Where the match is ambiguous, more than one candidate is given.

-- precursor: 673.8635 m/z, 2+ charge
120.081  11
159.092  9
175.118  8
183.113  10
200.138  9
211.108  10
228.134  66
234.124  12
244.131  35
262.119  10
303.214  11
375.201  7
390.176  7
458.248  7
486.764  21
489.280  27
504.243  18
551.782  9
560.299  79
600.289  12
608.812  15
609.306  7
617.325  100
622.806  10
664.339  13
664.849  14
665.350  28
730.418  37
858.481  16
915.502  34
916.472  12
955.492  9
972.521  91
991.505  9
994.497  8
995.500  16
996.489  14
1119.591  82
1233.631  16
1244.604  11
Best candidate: INFGGQIQGERK (high, 99%)
Formula: C58H95N19O18
Calculated mass: 1345.7102 Da
Mass error: +1.6 ppm
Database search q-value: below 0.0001
Taxon: Akkermansia muciniphila
Matched peaks: {"y9": 972.521, "y10": 1119.591, "y10++": 560.299, "b2": 228.134, "y6": 730.418, "y8": 915.502, "precursor-NH3++": 665.350, "y4": 489.280, "y9++": 486.764, "y11": 1233.631, "y7": 858.481, "y11-NH3++": 608.812, "precursor-H2O++": 664.849, "int NF-CO": 234.124, "immonium F": 120.081, "y2": 303.214, "int NF": 262.119, "b2-NH3": 211.108, "y10-NH3++": 551.782, "y9-NH3": 955.492, "a2": 200.138, "int FGGQ": 390.176, "b3": 375.201, "y8++": 458.248}

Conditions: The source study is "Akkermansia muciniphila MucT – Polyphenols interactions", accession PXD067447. The material is from Akkermansia muciniphila ATCC BAA-835. Recorded for this sample: strain: MucT (ATCC BAA-835); material: cells; medium: basal medium; treatment: vehicle control; time: 12 h. Proteolytic enzyme: trypsin. Fragment spectra were generated by HCD and measured on Orbitrap Exploris 480.